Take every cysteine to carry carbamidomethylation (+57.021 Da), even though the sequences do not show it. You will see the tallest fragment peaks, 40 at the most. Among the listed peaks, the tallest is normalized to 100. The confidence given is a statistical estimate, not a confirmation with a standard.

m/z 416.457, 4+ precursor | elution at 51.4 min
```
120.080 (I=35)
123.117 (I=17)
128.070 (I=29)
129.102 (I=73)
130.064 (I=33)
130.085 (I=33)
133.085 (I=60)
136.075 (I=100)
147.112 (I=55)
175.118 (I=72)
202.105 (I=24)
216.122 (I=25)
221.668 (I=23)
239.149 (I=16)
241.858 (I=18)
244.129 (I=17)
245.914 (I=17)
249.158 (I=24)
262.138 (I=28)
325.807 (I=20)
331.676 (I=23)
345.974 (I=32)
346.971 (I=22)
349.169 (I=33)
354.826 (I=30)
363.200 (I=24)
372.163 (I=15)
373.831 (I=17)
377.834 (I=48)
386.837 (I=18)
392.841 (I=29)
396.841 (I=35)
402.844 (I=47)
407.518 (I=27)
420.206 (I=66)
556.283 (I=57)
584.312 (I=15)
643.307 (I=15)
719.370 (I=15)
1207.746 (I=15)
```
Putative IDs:
#1 DKVYHALVDAMASDK (confidence 90%)
PTMs: none | Calculated monoisotopic mass: 1661.8083 Da | Cleavages seen: 5 of 14 | Protein: Ribonuclease G (rng, A0A0K2G8M1) | Location: 371-385 | Neutral mass: 1661.799 Da | Order not shown by the fragments: D1-K2, V3-M11
Matched peaks:
- 136.075: Y immonium
- 129.102: y1-H2O
- 420.206: y4
- 147.112: y1
- 130.085: y1-NH3
- 349.169: y3
- 262.138: y2
- 244.129: b2
- 372.163: YHA internal

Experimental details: Sampled organism(s): Nitrospira moscoviensis. Experimental condition: run type: fraction series; strain: M-1; genome: NZ_CP011801.1; material: cells; medium: NOB mineral salts medium with nitrite; setting: membrane bioreactor, steady state; extract: soluble protein fraction, high pH reversed-phase fractionated; fraction: high pH fraction 4. Peptides were produced with trypsin as the protease. Mass spectrometer used: Q Exactive.